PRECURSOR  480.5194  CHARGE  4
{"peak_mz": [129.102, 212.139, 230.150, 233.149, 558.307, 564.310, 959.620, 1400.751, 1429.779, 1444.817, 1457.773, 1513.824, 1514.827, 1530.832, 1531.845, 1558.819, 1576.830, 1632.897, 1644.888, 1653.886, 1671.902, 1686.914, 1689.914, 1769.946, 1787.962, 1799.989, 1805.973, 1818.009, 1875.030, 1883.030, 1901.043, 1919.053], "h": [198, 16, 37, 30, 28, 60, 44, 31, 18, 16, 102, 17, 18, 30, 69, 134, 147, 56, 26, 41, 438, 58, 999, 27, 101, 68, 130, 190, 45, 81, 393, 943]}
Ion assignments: 233.149 is y2 +TL, 1444.817 is y12, 1531.845 is y13 +S, 1632.897 is y14 +T, 1689.914 is y15 +G, 1818.009 is y16 +K, 230.150 is b2 +TK, 1686.914 is b15, 1787.962 is b16 +T, 1513.824 is y13-H2O, 1514.827 is y13-NH3, 1671.902 is y15-H2O, 1799.989 is y16-H2O, 212.139 is b2-H2O, 1769.946 is b16-H2O, 1919.053 is prec
Top hit: TKGTSSFGKRRNKTHTL (confidence 90%)
Modified residues: none
Theoretical neutral mass: 1918.0497 Da
Precursor mass error: -0.6 ppm
Matched intensity: 67%
Cleavages seen: 7 of 16
Precursor neutral mass: 1918.048 Da
Residues the ladder does not order: S6-H15

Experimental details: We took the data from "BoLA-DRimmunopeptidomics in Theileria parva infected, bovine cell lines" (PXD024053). Source organism: Bos taurus. Protease digestion: not performed.